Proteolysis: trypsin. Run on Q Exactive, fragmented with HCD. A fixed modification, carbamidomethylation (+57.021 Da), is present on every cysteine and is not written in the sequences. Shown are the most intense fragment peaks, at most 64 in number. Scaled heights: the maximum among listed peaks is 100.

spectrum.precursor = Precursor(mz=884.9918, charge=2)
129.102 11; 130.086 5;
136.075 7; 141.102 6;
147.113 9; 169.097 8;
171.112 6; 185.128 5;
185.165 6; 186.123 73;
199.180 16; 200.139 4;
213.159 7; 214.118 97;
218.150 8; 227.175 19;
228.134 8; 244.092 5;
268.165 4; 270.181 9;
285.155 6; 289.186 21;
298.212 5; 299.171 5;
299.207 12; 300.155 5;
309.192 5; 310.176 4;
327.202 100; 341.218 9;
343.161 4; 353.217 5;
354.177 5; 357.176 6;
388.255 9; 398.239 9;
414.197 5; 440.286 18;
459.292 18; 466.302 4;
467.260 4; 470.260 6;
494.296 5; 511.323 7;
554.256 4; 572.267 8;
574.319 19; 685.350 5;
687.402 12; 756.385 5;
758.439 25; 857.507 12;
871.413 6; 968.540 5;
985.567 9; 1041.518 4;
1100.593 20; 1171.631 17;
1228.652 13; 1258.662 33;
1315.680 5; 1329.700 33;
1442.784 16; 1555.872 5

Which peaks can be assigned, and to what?
- 147.113: y1 +K
- 218.150: y2 +A
- 289.186: y3 +A
- 388.255: y4 +V
- 459.292: y5 +A
- 574.319: y6 +D
- 687.402: y7 +I
- 758.439: y8 +A
- 857.507: y9 +V
- 985.567: y10 +Q
- 1100.593: y11 +D
- 1171.631: y12 +A
- 1258.662: y13 +S
- 1329.700: y14 +A
- 1442.784: y15 +L
- 1555.872: y16 +L
- 214.118: b2 +NV
- 327.202: b3 +L
- 440.286: b4 +L
- 511.323: b5 +A
- 129.102: y1-H2O
- 130.086: y1-NH3
- 200.139: y2-H2O
- 968.540: y10-NH3
- 309.192: b3-H2O
- 310.176: b3-NH3
- 494.296: b5-NH3
- 186.123: a2
- 299.207: a3
- 171.112: int VA
- 185.128: int LA
- 185.165: int VL-CO
- 199.180: int LL-CO
- 213.159: int VL
- 227.175: int LL
- 228.134: int QV
- 244.092: int DQ
- 298.212: int LLA
- 299.171: int QVA
- 300.155: int AID
- 343.161: int DQV
- 357.176: int DAVA
- 414.197: int ADQV

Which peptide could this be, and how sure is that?
NVLLASADQVAIDAVAAK
Est. probability: 99%

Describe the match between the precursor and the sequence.
That is an error of -2.3 ppm, since the calculated m/z is 884.9938.

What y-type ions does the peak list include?
y1, y2, y3, y4, y5, y6, y7, y8, y9, y10, y11, y12, y13, y14, y15 and y16.

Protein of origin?
Iron-sulfur cluster-binding protein (Cthe_1269, A3DEX2, Acetivibrio thermocellus), residues 233 to 250.